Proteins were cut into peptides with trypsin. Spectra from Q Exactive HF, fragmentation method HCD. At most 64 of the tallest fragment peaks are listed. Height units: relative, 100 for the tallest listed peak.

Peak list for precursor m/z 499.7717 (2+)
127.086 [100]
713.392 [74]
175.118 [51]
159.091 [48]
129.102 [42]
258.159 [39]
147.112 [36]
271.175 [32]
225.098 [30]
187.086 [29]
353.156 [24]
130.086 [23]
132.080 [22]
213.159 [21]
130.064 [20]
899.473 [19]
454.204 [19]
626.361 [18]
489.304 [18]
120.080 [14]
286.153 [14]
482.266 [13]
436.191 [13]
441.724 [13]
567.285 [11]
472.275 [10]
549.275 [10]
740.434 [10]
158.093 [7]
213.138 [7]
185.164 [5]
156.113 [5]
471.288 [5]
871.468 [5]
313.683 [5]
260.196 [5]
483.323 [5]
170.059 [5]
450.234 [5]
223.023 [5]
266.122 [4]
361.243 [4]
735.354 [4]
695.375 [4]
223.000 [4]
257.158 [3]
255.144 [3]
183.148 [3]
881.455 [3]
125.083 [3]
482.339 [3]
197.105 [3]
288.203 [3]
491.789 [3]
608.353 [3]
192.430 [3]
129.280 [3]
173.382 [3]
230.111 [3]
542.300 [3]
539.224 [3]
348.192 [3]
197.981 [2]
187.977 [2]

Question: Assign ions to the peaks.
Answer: 147.11 y1 +K | 260.20 y2 +L | 361.24 y3 +T | 489.30 y4 +Q | 626.36 y5 +H | 313.68 y5²⁺ | 713.39 y6 +S | 899.47 y7 +W | 450.23 y7²⁺ | 286.15 b2 +VW | 129.10 y1-H2O | 130.09 y1-NH3 | 471.29 y4-H2O | 472.28 y4-NH3 | 608.35 y5-H2O | 695.38 y6-H2O | 348.19 y6-H2O²⁺ | 881.46 y7-H2O | 441.72 y7-NH3²⁺ | 258.16 a2 | 353.16 internal SHQ | 454.20 internal SHQT | 159.09 immonium W

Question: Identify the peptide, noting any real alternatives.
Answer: VWSHQTLK (confidence 99%)

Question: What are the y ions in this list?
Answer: y1, y2, y3, y4, y5, y6 and y7.

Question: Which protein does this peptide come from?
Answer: E3 ubiquitin-protein ligase Itchy (Itch, Q8C863), residues 83 to 90.

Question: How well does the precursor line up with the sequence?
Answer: The error is -5.7 ppm, given a calculated m/z of 499.7745.